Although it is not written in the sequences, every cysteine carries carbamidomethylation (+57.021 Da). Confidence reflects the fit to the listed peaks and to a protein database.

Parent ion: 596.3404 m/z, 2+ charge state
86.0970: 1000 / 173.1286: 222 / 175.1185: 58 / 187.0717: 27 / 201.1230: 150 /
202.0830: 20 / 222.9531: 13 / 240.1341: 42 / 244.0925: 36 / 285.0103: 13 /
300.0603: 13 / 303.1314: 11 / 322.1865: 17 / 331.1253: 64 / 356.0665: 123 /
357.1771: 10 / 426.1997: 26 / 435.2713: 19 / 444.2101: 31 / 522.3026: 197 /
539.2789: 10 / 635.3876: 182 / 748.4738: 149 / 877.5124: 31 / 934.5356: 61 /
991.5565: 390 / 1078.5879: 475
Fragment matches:
m/z 175.1185: y1 +R
m/z 322.1865: y2 +F
m/z 435.2713: y3 +L
m/z 522.3026: y4 +S
m/z 635.3876: y5 +L
m/z 748.4738: y6 +L
m/z 877.5124: y7 +E
m/z 934.5356: y8 +G
m/z 991.5565: y9 +G
m/z 1078.5879: y10 +S
m/z 201.1230: b2 +IS
m/z 444.2101: b5 +GGE
m/z 240.1341: b3-H2O
m/z 426.1997: b5-H2O
m/z 539.2789: b6-H2O
m/z 173.1286: a2
m/z 187.0717: internal GE
m/z 202.0830: internal SGG
m/z 244.0925: internal GGE
m/z 331.1253: internal SGGE
m/z 357.1771: internal GGEL
m/z 86.0970: L/I immonium
What it could be: {"ISGGELLSLFR": "high"}
Molecular formula: C54H90N14O16
Error: +0.3 ppm
Matched intensity: 95%
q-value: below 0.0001
Source protein: Double-stranded DNA-binding protein (NVIE_015190, A0A060HGN1)
Taxon: Nitrososphaera viennensis
Neutral mass: 1190.666 Da
Residues whose order the peaks leave open: none

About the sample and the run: This sample is of Nitrososphaera viennensis EN76 origin. Sample details: strain: EN76; material: cells; treatment: copper limitation (TETA chelator); time: 13 days; extract: TRIzol protein extract. Proteolytic enzyme: trypsin. For these measurements the instrument was Q Exactive Plus. Charge deconvolution was applied to those fragments whose charge was readable.